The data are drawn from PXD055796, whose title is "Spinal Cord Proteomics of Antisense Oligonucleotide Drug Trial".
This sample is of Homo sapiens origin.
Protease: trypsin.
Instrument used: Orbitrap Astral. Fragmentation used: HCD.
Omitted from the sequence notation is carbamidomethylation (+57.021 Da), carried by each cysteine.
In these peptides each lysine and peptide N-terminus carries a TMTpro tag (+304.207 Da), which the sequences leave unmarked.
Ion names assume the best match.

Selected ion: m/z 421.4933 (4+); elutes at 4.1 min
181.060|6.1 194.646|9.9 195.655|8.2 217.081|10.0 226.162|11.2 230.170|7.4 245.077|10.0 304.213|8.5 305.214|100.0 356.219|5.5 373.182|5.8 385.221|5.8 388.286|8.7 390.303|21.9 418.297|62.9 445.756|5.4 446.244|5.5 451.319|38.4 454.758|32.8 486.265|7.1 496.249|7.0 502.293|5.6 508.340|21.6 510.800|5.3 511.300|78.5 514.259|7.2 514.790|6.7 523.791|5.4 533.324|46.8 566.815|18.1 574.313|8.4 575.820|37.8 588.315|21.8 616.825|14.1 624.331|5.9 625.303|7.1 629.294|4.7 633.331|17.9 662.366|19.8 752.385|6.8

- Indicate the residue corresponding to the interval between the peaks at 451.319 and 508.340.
  Measured gap 57.021 versus residue mass 57.021: a match to glycine (G).

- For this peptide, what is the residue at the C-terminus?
  Lysine, K.

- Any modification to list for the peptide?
  None to report.

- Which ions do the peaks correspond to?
  217.081: internal DE-CO
226.162: y1(2+)
245.077: internal DE
305.214: whole tag
385.221: internal LRD
390.303: a1
418.297: b1
445.756: y5-H2O(2+)
446.244: y5-NH3(2+)
451.319: y1
454.758: y5(2+)
502.293: y6-H2O(2+)
508.340: y2
511.300: y6(2+)
514.259: internal DELR
514.790: b6-H2O(2+)
523.791: b6(2+)
533.324: b2
566.815: y7-H2O(2+)
575.820: y7(2+)
588.315: b7(2+)
616.825: b8(2+)
624.331: y8-H2O(2+)
633.331: y8(2+)
662.366: b3

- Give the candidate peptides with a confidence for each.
  LDELRDEGK
Confidence: 0.99

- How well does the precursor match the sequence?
  Compared with the calculated m/z (421.4947), the error amounts to -3.3 ppm.

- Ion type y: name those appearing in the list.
  y1, y2, y5, y6, y7 and y8.

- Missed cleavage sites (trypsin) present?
  1, namely after R5.

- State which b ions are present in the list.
  b1, b2, b3, b6, b7 and b8.